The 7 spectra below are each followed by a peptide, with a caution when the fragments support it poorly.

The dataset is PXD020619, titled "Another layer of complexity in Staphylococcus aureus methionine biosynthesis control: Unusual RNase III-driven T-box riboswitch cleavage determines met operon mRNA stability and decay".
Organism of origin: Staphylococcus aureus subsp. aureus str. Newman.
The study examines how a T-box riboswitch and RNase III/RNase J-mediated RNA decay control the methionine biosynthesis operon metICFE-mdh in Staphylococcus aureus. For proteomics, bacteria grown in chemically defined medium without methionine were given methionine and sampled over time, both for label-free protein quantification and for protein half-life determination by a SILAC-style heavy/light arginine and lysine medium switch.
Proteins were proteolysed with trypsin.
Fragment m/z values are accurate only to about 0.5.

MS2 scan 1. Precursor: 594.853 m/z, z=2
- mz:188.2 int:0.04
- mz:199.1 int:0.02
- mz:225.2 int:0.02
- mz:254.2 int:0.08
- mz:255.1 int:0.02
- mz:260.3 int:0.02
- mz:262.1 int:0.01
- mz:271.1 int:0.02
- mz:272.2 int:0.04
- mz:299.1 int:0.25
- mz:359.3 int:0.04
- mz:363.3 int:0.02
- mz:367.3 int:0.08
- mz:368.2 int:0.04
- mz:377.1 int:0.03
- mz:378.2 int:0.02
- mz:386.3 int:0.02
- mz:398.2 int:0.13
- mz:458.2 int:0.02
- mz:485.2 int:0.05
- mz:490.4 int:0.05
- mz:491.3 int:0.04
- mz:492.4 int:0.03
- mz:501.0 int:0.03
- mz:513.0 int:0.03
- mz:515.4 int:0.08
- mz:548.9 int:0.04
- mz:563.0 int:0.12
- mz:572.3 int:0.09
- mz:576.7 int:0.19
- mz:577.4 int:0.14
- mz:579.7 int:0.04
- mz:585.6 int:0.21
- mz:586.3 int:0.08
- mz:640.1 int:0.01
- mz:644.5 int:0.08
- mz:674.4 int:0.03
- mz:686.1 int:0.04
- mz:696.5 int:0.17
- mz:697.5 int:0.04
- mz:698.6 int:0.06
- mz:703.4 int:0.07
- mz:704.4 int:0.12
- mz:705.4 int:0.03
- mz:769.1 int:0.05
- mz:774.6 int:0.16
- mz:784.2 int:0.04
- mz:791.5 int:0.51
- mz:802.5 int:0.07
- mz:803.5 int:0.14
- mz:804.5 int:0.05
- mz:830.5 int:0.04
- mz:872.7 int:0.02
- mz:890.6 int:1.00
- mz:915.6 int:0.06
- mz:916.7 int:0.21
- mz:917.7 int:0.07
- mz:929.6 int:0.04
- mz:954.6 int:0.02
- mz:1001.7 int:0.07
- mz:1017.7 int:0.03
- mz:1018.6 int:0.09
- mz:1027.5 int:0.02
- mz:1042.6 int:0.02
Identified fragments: 260.3 (y2+ +IK), 359.3 (y3+ +V), 515.4 (y5+ +GV), 644.5 (y6+ +E), 791.5 (y7+ +F), 890.6 (y8+ +V), 1018.6 (y9+ +Q), 299.1 (b2+ +[Carbamidomethyl]-IQ), 398.2 (b3+ +V), 674.4 (b5+ +FE), 830.5 (b7+ +GV), 929.6 (b8+ +V), 1042.6 (b9+ +I), 774.6 (y7-NH3+), 271.1 (a2+), 703.4 (a6+), 802.5 (a7+)
Potential peptides:
1. [Carbamidomethyl]-IQVFEGVVIK, 85%
2. another sequence or form, 15%
Precursor neutral mass: 1187.691 Da

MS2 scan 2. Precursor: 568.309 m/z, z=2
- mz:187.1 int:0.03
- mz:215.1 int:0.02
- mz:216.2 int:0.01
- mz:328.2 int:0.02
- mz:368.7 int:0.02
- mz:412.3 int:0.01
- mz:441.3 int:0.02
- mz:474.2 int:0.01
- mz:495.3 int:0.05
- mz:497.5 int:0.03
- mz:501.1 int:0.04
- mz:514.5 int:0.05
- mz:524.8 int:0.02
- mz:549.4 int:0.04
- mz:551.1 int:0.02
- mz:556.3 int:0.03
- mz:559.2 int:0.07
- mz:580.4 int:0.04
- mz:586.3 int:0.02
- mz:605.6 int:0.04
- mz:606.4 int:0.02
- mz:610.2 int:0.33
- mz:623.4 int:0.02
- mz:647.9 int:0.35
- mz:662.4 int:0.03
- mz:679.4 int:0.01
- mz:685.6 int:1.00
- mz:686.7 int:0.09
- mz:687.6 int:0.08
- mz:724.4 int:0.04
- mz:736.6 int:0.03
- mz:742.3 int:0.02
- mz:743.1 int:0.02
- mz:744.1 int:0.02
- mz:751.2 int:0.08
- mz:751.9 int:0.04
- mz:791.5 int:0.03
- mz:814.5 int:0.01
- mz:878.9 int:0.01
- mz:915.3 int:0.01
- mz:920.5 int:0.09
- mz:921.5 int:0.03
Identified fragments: 549.4 (y4+), 662.4 (y5+ +L), 791.5 (y6+ +E), 920.5 (y7+ +E), 524.8 (y8++ +K), 474.2 (b4+), 921.5 (y7+ iso1)
Potential peptides:
1. SKEELFNLR, 90%
Precursor neutral mass: 1134.603 Da

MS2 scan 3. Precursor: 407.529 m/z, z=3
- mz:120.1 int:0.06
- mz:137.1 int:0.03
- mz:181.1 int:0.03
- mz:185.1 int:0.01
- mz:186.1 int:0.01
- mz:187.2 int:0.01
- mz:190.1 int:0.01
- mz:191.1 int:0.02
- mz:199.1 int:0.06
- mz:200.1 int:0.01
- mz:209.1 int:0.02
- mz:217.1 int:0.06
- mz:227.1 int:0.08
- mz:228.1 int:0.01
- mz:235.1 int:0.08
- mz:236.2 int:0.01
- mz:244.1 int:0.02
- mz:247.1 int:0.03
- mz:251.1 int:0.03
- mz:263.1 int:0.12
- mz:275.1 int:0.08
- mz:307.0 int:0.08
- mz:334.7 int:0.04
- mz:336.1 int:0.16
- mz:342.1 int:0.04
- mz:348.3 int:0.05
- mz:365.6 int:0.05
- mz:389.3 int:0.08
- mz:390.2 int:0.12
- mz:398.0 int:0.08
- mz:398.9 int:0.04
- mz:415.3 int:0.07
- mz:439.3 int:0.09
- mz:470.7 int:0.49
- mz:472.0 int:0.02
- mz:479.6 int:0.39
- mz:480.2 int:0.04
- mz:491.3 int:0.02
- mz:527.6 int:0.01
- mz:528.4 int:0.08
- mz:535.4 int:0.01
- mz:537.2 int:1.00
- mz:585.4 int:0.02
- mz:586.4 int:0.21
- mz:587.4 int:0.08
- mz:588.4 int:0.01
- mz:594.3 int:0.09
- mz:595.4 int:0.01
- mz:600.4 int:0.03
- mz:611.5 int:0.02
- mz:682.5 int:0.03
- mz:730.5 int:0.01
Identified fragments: 348.3 (y2+ +YR[Label:13C(6)15N(4)]), 594.3 (y4+ +DM), 415.3 (y6++ +VK[Label:13C(6)15N(2)]), 537.2 (y8++ +DE), 263.1 (b2+ +FD), 491.3 (b4+ +EV), 470.7 (y7-H2O++), 235.1 (a2+), 479.6 (y7++ or y3+), 595.4 (y4+ iso1)
Potential peptides:
1. FDEVK[Label:13C(6)15N(2)]DMYR[Label:13C(6)15N(4)], 99%
Precursor neutral mass: 1219.565 Da

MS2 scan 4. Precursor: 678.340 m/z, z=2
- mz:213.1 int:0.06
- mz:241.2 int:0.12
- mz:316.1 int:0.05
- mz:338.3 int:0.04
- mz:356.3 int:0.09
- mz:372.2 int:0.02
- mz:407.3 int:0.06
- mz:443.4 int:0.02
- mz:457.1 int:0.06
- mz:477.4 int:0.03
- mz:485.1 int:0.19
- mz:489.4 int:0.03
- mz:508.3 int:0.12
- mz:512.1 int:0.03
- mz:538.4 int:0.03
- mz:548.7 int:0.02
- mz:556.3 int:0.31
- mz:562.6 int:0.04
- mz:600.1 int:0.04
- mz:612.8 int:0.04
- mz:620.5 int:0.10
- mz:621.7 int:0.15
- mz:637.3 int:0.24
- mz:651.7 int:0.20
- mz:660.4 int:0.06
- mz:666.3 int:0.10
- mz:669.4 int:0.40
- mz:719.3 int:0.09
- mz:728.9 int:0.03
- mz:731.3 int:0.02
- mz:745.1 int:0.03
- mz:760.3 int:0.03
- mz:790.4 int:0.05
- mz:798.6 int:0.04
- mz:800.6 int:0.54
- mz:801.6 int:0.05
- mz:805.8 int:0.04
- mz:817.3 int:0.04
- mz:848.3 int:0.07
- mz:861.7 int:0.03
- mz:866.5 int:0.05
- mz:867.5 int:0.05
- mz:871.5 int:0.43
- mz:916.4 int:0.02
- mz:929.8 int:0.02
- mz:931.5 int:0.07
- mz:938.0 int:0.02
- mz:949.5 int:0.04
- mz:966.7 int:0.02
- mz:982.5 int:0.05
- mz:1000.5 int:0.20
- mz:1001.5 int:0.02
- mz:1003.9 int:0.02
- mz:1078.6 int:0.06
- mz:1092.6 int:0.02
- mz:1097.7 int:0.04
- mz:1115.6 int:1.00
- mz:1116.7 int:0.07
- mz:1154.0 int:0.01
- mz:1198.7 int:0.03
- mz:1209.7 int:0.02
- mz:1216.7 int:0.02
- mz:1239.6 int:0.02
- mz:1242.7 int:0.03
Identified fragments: 407.3 (y3+ +FLK), 508.3 (y4+ +T), 637.3 (y5+ +E), 800.6 (y6+ +Y), 871.5 (y7+ +A), 1000.5 (y8+ +E), 1115.6 (y9+ +D), 1216.7 (y10+ +T), 241.2 (b2+ +[Delta:H(2)C(2)]-IT), 356.3 (b3+ +D), 485.1 (b4+ +E), 556.3 (b5+ +A), 719.3 (b6+ +Y), 848.3 (b7+ +E), 949.5 (b8+ +T), 1209.7 (b10+ +FL), 982.5 (y8-H2O+), 338.3 (b3-H2O+), 538.4 (b5-H2O+), 931.5 (b8-H2O+), 1078.6 (b9-H2O+), 213.1 (a2+), 669.4 (p-H2O++), 801.6 (y6+ iso1), 1001.5 (y8+ iso1), 1116.7 (y9+ iso1)
Potential peptides:
1. [Delta:H(2)C(2)]-ITDEAYETFLK, 65%
2. another sequence or form, 35%
Precursor neutral mass: 1354.665 Da

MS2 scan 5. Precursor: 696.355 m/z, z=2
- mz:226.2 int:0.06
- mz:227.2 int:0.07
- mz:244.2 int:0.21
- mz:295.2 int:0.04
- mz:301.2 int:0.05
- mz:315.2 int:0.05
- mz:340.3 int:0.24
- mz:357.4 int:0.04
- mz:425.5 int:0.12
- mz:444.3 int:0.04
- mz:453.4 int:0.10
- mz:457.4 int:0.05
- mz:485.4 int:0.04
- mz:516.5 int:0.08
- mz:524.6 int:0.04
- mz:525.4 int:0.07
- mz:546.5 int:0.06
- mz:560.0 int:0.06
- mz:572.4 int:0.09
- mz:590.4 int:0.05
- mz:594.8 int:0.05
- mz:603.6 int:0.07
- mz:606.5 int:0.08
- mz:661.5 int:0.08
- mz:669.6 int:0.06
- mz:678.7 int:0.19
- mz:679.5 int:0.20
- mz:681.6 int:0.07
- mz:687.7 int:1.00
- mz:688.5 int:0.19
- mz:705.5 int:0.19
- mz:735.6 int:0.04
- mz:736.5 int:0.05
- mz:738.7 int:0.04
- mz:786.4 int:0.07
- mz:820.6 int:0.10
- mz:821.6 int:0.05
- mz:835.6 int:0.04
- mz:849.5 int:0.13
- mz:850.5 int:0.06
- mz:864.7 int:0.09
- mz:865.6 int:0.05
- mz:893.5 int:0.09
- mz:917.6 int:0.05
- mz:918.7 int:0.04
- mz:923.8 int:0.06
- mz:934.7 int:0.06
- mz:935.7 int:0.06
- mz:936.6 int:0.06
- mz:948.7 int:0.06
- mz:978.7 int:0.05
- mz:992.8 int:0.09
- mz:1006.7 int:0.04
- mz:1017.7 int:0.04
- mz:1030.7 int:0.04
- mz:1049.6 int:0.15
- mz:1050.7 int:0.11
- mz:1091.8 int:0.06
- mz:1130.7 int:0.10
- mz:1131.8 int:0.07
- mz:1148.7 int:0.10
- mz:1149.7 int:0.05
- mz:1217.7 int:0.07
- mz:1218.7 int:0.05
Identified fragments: 606.5 (y5+), 705.5 (y6+ +V), 820.6 (y7+ +D), 935.7 (y8+ +D), 1091.8 (y9+ +R), 546.5 (y9++), 603.6 (y10++ +N), 301.2 (b3+ +VSN), 457.4 (b4+ +R), 572.4 (b5+ +D), 786.4 (b7+ +DV), 1217.7 (b11+), 917.6 (y8-H2O+), 669.6 (b6-H2O+), 1030.7 (b9-NH3+), 687.7 (p-H2O++), 821.6 (y7+ iso1), 1218.7 (b11+ iso1)
Potential peptides:
1. VSNRDDVFNAVR, 99%
Precursor neutral mass: 1390.695 Da

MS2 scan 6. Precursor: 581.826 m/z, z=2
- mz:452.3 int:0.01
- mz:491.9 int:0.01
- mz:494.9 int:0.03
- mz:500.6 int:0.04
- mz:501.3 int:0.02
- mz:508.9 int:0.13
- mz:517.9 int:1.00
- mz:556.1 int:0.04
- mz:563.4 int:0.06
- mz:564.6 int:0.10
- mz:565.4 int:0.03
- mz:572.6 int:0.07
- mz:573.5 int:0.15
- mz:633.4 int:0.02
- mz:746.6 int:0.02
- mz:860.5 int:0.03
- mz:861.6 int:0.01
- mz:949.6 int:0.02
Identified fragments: 633.4 (b5+), 860.5 (b7+ +IN), 508.9 (b8++ +R), 501.3 (b4-H2O+), 861.6 (b7+ iso1)
Potential peptides:
1. [Carbamidomethyl]-RGFTNINRK, 65%
2. another sequence or form, 35%
Precursor neutral mass: 1161.637 Da

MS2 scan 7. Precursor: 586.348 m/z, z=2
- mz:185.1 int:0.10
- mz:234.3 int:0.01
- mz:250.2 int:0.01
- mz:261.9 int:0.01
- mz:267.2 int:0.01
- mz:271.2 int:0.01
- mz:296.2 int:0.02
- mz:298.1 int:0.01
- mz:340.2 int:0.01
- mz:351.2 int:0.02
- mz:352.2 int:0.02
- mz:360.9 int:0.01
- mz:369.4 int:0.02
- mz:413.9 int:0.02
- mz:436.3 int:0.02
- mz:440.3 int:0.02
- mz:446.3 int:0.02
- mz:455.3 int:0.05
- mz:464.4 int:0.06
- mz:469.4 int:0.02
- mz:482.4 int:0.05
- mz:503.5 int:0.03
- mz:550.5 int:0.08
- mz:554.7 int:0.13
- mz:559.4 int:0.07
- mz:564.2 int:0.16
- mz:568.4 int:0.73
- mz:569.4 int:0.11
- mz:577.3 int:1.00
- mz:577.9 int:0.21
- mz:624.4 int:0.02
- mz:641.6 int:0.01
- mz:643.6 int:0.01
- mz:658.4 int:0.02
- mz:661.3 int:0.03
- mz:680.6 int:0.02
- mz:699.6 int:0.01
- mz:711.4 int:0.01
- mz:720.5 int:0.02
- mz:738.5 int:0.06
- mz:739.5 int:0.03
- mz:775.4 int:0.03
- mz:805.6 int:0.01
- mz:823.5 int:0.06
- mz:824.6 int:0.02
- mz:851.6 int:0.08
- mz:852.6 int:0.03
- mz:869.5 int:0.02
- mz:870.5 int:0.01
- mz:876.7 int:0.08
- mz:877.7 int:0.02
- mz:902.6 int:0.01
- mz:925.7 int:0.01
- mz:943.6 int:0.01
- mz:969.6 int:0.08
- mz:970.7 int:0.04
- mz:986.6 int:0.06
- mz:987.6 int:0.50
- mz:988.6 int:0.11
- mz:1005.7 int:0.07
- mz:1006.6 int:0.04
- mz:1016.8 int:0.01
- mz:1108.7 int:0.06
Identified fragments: 185.1 (y1+ +R[Label:13C(6)15N(4)]), 876.7 (y7+), 1005.7 (y8+ +E), 503.5 (y8++), 296.2 (b2+ +R[Label:13C(6)15N(4)]E), 624.4 (b5+ +TNL), 738.5 (b6+ +N), 851.6 (b7+ +I), 987.6 (b8+ +K[Label:13C(6)15N(2)]), 969.6 (b8-H2O+), 823.5 (a7+), 577.3 (p-H2O++), 739.5 (b6+ iso1), 852.6 (b7+ iso1), 877.7 (y7+ iso1), 1006.6 (y8+ iso1)
Potential peptides:
1. R[Label:13C(6)15N(4)]ETNLNIK[Label:13C(6)15N(2)]R[Label:13C(6)15N(4)], 99%
Precursor neutral mass: 1170.681 Da